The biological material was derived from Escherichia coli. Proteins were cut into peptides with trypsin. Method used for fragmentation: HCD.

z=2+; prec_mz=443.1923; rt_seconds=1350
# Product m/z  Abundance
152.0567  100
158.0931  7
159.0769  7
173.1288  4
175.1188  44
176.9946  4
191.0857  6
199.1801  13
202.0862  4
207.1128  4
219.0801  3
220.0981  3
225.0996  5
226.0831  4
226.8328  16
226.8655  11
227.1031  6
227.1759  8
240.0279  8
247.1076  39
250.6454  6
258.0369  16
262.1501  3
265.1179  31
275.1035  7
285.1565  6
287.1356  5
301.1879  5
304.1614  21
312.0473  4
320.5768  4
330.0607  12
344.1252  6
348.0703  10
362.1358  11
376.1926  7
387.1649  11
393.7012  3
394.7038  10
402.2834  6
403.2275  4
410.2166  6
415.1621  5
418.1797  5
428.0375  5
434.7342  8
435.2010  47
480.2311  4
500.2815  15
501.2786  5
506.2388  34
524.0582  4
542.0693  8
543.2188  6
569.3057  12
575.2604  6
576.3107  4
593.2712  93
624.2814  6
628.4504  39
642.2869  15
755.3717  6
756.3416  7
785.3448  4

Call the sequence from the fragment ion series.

Charge 2+ and m/z 443.1923 put the neutral mass of the precursor at 884.370 Da.

The y series goes from the C-terminus, and its starting value is water plus a proton (19.018):
y1 175.1188: +156.1010 = R
y2 304.1614: +129.0426 = E
y3 435.2010: +131.0396 = M
y4 506.2388: +71.0378 = A
y5 593.2712: +87.0324 = S
Remainder from the last y ion to MH+: 292.11 = possibly E + Y (order not shown)

These singly charged ions give only part of the sequence: [292.11]SAMER.

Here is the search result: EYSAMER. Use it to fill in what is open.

EY weighs 292.106, for the gap of 292.11.
The whole peptide comes to 884.370 Da, against 884.370 measured.

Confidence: 0.99
Annotation: 175.12 [y1+]; 304.16 [y2+]; 435.20 [y3+]; 506.24 [y4+]; 593.27 [y5+]; 158.09 [y1-NH3+]; 287.14 [y2-NH3+]; 418.18 [y3-NH3+]; 575.26 [y5-H2O+]; 275.10 [b2-H2O+]; 362.14 [b3-H2O+]; 265.12 [a2+]